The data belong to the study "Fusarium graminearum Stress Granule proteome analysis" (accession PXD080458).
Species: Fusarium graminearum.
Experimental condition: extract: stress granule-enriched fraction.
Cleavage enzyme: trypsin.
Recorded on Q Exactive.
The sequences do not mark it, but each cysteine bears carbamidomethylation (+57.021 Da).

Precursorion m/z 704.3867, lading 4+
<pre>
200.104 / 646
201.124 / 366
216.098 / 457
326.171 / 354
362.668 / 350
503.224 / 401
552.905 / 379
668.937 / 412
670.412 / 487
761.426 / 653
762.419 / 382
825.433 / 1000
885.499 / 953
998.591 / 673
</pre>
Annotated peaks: 670.412 -> y6, 885.499 -> y8, 998.591 -> y9, 200.104 -> b2, 216.098 -> internal SGA, 326.171 -> internal PLD
Best hit: AQITNDLISGAIGGTFGTVLNTPLDVVK
Certainty: 60%
Neutral mass: 2813.518 Da